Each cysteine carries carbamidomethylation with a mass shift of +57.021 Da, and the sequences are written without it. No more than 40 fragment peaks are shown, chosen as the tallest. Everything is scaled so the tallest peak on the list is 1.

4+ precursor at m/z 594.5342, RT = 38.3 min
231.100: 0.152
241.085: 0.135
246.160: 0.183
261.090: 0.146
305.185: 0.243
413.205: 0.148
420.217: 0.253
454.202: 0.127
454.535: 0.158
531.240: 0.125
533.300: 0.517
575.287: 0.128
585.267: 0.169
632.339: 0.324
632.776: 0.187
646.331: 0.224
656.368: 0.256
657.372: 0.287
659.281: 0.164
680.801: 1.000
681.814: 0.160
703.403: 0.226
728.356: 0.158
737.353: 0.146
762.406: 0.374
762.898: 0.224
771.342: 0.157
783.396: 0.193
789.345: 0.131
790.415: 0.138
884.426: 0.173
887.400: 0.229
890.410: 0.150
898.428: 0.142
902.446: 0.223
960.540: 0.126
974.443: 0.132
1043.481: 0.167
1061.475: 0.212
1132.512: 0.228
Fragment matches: y(2) 246.160, y(5) 575.287, y(6) 646.331, y(7) 783.396, y(8) 898.428, y(9) 1061.475, y(9)^2+ 531.240, y(12)^2+ 680.801, y(12)^3+ 454.202, y(13)^2+ 737.353, b(6) 789.345, b(7) 902.446, y(9)-18 1043.481, b(2)-18 241.085, b(5)-18 585.267, b(6)-18 771.342, b(7)-18 884.426, a(2) 231.100, LPSD internal 413.205, y(12)^3+ M+1 454.535
Ranked matches:
#1 EETKDWILPSDYDHAEAEAR | probable
Modifications: none | Mass error: +15.3 ppm | Share of listed intensity explained: 48% | Source protein: Calumenin (CALU, O43852) | Organism: Homo sapiens | Neutral mass: 2374.108 Da | Order not fixed by the main ion series: E1-W6, P9-D11, E16-E18, A19-R20

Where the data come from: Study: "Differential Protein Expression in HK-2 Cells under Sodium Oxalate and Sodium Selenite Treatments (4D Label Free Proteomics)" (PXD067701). Organism(s): Homo sapiens. The digesting enzyme was trypsin. Spectra from Q Exactive, fragmentation method HCD.